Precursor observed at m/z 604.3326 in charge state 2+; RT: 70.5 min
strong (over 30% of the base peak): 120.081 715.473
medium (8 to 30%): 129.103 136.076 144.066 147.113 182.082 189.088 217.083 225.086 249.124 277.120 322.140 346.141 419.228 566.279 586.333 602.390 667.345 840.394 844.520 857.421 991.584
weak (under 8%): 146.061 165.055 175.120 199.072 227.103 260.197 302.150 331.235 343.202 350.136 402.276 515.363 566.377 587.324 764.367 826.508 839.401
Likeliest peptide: DTFEISLAALK
Confidence in the match: firm, 99%
Modified residues: none
Matched intensity: 59%
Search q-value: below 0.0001
Peaks accounted for: 120.081 [imm(F)] | 129.103 [y1-H2O+] | 147.113 [y1+] | 189.088 [a2+] | 199.072 [b2-H2O+] | 217.083 [b2+] | 249.124 [TF internal] | 260.197 [y2+] | 277.120 [FE internal] | 331.235 [y3+] | 343.202 [SLAA internal] | 346.141 [b3-H2O+] | 402.276 [y4+] | 515.363 [y5+] | 602.390 [y6+] | 715.473 [y7+] | 826.508 [y8-H2O+] | 844.520 [y8+] | 991.584 [y9+]

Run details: The sample was prepared from Saccharomyces cerevisiae. The sample: material: mitochondria; method: Orbitrap Exploris 480, DDA positive mode. The proteins had been digested by trypsin.